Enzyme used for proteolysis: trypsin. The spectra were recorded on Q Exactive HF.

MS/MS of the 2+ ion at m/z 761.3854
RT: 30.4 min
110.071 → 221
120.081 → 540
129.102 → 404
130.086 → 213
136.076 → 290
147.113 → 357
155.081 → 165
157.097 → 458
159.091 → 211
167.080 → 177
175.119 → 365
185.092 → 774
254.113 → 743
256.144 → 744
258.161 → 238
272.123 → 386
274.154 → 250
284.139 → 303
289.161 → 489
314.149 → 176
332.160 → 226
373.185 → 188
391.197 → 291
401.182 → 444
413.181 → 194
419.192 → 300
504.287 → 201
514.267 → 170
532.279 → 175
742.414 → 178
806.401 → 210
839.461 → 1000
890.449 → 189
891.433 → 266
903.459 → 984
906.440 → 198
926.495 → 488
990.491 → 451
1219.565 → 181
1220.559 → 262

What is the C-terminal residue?
It is lysine (K).

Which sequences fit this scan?
SPSFLSPGPSM(ox)ATVK, probability 99%

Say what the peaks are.
147.113 [y1], 806.401 [y8], 903.459 [y9], 990.491 [y10], 185.092 [b2], 272.123 [b3], 419.192 [b4], 532.279 [b5], 129.102 [y1-H2O], 130.086 [y1-NH3], 839.461 [y9-CH4SO], 926.495 [y10-CH4SO], 167.080 [b2-H2O], 254.113 [b3-H2O], 401.182 [b4-H2O], 514.267 [b5-H2O], 157.097 [a2], 391.197 [a4], 155.081 [PG internal], 314.149 [PSF-H2O internal], 332.160 [PSF internal], 120.081 [imm F]

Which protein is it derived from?
SNF1 protein kinase subunit beta-1 (SIP1, P32578), residues 131 to 145.